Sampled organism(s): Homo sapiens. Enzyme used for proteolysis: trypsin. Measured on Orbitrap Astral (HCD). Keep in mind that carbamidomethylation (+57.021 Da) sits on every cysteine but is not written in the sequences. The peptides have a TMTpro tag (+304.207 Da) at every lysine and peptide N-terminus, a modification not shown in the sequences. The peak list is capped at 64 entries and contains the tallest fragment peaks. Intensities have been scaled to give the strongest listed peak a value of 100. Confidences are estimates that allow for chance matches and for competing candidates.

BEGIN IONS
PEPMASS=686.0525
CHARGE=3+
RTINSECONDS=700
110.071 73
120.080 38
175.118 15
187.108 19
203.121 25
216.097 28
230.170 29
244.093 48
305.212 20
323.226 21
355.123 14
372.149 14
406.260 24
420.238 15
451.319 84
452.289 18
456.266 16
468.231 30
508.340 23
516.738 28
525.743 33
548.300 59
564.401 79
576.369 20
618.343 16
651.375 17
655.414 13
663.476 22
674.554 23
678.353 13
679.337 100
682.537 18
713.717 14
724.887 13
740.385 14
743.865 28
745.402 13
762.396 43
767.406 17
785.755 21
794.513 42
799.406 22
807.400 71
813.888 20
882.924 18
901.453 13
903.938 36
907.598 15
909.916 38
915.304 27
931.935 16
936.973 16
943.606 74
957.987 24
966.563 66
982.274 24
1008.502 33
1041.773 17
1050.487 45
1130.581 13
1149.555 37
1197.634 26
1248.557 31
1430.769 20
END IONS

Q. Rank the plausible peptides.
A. DQMQQDVIMVLK
Assignment confidence: high

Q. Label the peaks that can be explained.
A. 305.212 (intact tag), 372.149 (int. QQD), 420.238 (b1), 451.319 (y1), 548.300 (b2), 564.401 (y2), 663.476 (y3), 679.337 (b3), 794.513 (y4), 807.400 (b4), 907.598 (y5), 1050.487 (b6), 1149.555 (b7)